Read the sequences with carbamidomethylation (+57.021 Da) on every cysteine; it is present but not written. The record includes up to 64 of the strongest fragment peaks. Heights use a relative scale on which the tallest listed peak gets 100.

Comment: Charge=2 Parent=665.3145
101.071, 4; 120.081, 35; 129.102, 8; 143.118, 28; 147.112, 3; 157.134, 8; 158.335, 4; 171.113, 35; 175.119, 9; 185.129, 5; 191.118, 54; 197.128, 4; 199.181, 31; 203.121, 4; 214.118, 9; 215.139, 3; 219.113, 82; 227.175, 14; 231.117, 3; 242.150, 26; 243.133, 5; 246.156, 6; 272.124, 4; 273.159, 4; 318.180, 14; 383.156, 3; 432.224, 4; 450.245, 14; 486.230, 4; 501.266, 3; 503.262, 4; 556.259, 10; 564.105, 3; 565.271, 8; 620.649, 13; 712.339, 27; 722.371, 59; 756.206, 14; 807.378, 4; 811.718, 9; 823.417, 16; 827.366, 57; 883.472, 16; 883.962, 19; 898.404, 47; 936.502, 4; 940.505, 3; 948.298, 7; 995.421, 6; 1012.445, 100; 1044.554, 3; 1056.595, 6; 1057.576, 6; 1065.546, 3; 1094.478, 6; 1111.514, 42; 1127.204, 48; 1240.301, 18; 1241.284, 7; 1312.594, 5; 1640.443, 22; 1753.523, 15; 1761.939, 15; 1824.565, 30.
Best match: AFVNADFDGFAR
Estimated confidence: confident
Mods: none
Chemical formula: C61H84N16O18
Theoretical neutral mass: 1328.6149 Da
Matched intensity: 50%
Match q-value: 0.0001
From protein: 2,3-bisphosphoglycerate-independent phosphoglycerate mutase (gpmI, Q8XDE9)
Protein's organism: Escherichia coli
Residues the ladder does not order: A1-F2, G9-F10
Explained peaks:
101.071, 4 (?); 120.081, 35 (imm F); 129.102, 8 (?); 143.118, 28 (?); 147.112, 3 (?); 157.134, 8 (?); 158.335, 4 (?); 171.113, 35 (?); 175.119, 9 (y1); 185.129, 5 (?); 191.118, 54 (a2); 197.128, 4 (?); 199.181, 31 (?); 203.121, 4 (?); 214.118, 9 (internal VN); 215.139, 3 (?); 219.113, 82 (b2); 227.175, 14 (?); 231.117, 3 (?); 242.150, 26 (?); 243.133, 5 (?); 246.156, 6 (y2); 272.124, 4 (?); 273.159, 4 (?); 318.180, 14 (b3); 383.156, 3 (?); 432.224, 4 (b4); 450.245, 14 (y4); 486.230, 4 (b5-NH3); 501.266, 3 (?); 503.262, 4 (b5); 556.259, 10 (y10 2+); 564.105, 3 (?); 565.271, 8 (y5); 620.649, 13 (?); 712.339, 27 (y6); 722.371, 59 (?); 756.206, 14 (?); 807.378, 4 (?); 811.718, 9 (?); 823.417, 16 (?); 827.366, 57 (y7); 883.472, 16 (?); 883.962, 19 (?); 898.404, 47 (y8); 936.502, 4 (?); 940.505, 3 (?); 948.298, 7 (?); 995.421, 6 (y9-NH3); 1012.445, 100 (y9); 1044.554, 3 (?); 1056.595, 6 (?); 1057.576, 6 (?); 1065.546, 3 (?); 1094.478, 6 (y10-NH3); 1111.514, 42 (y10); 1127.204, 48 (?); 1240.301, 18 (?); 1241.284, 7 (?); 1312.594, 5 (?); 1640.443, 22 (?); 1753.523, 15 (?); 1761.939, 15 (?); 1824.565, 30 (?).

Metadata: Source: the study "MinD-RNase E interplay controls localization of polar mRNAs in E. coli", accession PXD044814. The sample was sourced from Escherichia coli. Conditions of this sample: strain: chi1488 (minicell-producing); material: minicells (cell poles); extract: anti-GFP pull-down of MS2-GFP-bound RNA, on-bead tryptic digest. The sample was digested using trypsin. Recorded on Q Exactive Plus. Note that fragments of known charge are reported as if singly charged.